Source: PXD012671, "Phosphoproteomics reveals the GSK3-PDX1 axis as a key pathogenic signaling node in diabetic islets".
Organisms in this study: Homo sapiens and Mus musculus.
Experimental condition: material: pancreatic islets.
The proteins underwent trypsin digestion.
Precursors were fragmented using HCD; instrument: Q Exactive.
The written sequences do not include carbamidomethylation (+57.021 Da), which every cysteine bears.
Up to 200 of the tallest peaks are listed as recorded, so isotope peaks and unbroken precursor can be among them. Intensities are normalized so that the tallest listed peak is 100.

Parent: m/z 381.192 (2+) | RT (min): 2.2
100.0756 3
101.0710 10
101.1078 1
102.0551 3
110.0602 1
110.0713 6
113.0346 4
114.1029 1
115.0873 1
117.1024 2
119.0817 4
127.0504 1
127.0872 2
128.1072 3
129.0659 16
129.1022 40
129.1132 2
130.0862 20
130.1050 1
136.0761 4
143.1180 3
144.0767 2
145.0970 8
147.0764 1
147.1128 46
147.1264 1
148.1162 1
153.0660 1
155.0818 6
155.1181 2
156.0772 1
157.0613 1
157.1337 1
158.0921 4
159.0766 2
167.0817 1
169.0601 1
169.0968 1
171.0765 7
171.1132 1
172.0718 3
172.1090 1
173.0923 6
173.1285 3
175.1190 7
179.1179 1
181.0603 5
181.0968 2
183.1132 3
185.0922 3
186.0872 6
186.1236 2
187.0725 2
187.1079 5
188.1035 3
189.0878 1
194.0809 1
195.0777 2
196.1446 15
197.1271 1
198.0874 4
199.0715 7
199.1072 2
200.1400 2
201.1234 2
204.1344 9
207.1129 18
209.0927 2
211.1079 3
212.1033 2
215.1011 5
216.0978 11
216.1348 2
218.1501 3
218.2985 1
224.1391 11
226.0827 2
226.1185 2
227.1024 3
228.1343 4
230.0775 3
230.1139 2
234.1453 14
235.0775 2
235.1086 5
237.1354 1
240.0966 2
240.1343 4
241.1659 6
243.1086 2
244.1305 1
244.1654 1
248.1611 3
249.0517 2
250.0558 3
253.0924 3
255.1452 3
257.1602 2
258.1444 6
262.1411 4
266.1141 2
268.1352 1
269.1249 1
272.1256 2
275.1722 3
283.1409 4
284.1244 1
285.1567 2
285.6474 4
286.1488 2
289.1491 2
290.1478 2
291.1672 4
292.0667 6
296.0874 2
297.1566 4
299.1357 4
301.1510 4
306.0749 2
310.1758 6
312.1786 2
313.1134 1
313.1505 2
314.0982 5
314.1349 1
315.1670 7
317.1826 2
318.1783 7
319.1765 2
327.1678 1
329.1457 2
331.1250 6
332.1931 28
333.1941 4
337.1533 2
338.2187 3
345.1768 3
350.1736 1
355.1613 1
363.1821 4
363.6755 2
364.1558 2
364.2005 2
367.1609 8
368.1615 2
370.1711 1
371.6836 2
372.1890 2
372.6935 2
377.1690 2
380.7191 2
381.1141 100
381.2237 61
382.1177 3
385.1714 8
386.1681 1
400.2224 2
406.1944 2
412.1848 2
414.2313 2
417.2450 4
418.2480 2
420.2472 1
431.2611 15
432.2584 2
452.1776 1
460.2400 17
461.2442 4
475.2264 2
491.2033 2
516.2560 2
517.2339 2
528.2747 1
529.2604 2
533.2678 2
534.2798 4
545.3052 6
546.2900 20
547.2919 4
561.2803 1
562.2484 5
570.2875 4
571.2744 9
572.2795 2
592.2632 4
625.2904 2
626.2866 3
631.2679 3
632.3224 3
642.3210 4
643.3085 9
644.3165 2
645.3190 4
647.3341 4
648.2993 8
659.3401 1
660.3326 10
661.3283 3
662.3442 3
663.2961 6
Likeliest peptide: TNDVGQK, probability 0.99
Modifications: none; Chemical formula: C30H52N10O13; Share of listed intensity explained: 29%; Cleavages seen: 6 of 6; Observed mass: 760.369 Da; Order not fixed by the main ion series: none
Fragment ions:
101.0710  Q immonium
101.1078  K immonium
129.1022  y1-H2O
130.0862  y1-NH3
130.1050  y1-H2O iso1
147.1128  y1
148.1162  y1 iso1
188.1035  a2
198.0874  b2-H2O
199.0715  b2-NH3
216.0978  b2
216.1348  y4(2+)
257.1602  y2-H2O
258.1444  y2-NH3
272.1256  internal DVG
275.1722  y2
285.1567  internal VGQ
313.1134  b3-H2O
314.0982  b3-NH3
315.1670  y3-NH3
329.1457  internal NDV
331.1250  b3
332.1931  y3
333.1941  y3 iso1
386.1681  internal NDVG
412.1848  b4-H2O
414.2313  y4-NH3
431.2611  y4
528.2747  y5-H2O
529.2604  y5-NH3
546.2900  y5
547.2919  y5 iso1
642.3210  y6-H2O
643.3085  y6-NH3
644.3165  y6-NH3 iso1
660.3326  y6